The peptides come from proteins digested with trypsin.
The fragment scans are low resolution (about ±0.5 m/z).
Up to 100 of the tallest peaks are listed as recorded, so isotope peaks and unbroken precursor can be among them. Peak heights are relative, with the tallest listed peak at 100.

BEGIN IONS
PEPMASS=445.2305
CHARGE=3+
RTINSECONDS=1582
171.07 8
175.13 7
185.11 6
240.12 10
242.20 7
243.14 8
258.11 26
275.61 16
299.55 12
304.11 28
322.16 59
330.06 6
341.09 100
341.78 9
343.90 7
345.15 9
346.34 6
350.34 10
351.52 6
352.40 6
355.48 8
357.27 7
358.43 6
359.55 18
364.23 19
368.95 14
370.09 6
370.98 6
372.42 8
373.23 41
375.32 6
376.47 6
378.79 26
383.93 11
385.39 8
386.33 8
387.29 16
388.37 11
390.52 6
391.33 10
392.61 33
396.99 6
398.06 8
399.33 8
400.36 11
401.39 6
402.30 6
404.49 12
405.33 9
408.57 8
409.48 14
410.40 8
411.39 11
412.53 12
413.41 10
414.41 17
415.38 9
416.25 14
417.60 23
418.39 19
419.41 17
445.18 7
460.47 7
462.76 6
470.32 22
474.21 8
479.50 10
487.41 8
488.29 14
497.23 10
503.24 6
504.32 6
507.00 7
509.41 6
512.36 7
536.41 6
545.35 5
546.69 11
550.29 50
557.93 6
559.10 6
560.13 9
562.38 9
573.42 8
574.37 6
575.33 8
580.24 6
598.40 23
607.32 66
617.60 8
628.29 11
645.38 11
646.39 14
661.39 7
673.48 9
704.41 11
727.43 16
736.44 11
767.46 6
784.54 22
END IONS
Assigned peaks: 175.13: y1 +R; 322.16: y2 +M(ox); 550.29: y4 +LD; 607.32: y5 +G; 736.44: y6 +E; 368.95: y6 2+; 497.23: y8 2+ +EQ; 546.69: y9 2+ +V; 242.20: b2 +KI; 470.32: b4 +VE; 598.40: b5 +Q; 727.43: b6 +E; 364.23: b6 2+; 784.54: b7 +G; 392.61: b7 2+; 304.11: y5 2+ or y2-H2O
ID: KIVEQEGLDM(ox)R
Probability: 99%
Modifications: oxidation on M10
Molecular formula: C55H96N16O20S
Theoretical neutral mass: 1332.6708 Da
Share of listed intensity explained: 30%
Bond coverage: 8 of 10
Observed mass: 1332.670 Da